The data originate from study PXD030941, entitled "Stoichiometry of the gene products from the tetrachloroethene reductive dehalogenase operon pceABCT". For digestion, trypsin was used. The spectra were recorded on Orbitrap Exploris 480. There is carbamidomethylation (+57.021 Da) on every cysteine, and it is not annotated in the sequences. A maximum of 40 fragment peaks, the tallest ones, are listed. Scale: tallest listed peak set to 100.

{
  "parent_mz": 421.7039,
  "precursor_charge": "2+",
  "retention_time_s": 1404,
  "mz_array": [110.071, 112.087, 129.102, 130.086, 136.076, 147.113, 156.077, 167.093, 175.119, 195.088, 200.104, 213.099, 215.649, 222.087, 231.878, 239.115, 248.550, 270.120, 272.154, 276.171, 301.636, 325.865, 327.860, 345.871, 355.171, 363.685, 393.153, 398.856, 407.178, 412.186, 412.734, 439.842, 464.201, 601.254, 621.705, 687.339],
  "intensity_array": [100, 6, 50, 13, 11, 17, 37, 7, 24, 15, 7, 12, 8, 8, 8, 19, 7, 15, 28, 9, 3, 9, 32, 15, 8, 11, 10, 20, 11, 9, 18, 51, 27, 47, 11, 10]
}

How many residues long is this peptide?
Its length is 9 residues.

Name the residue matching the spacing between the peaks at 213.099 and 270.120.
Peak-to-peak difference 57.021; matches glycine (G), residue mass 57.021.

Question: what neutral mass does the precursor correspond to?
841.393 Da, found by subtracting 1.00728 from the m/z and multiplying the difference by 2.

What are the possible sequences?
AGLHGHGGH
ID confidence: 99%
Competing matches: nothing close

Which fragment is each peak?
110.071 = H immonium; 601.254 = y6; 156.077 = y1; 464.201 = y5; 195.088 = y2-H2O; 270.120 = y3; 213.099 = y2; 407.178 = y4; 687.339 = b8

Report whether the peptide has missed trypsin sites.
Count: 0.

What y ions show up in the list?
y1, y2, y3, y4, y5 and y6.

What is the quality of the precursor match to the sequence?
Using the theoretical m/z of 421.7044, one obtains an error of -1.3 ppm.

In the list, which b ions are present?
b8.